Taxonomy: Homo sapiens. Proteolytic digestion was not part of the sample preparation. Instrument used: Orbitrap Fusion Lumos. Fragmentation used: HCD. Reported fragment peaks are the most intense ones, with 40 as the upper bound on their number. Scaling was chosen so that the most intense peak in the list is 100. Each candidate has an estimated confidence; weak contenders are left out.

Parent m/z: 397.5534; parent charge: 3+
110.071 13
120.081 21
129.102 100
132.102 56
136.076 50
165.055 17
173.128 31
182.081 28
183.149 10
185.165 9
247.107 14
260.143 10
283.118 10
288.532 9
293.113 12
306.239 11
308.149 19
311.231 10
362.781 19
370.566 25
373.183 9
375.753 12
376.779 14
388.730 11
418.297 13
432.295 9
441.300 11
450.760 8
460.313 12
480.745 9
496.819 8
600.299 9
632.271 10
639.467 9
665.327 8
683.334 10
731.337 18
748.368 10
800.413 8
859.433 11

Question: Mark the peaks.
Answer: 132.102 is y1+ +L; 460.313 is y4+ +KTV; 260.143 is b2+ +MK; 632.271 is b5+ +EEN; 731.337 is b6+ +V; 859.433 is b7+ +K; 480.745 is b8++ +T

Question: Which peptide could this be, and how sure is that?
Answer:
1. MKEENVKTVL, 98%

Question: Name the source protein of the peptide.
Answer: Carbamoyl-phosphate synthase [ammonia], mitochondrial (CPS1, P31327), residues 452 to 461.

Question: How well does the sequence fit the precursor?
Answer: Against the calculated m/z of 397.5532, the error is +0.6 ppm.

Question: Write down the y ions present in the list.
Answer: y1 and y4.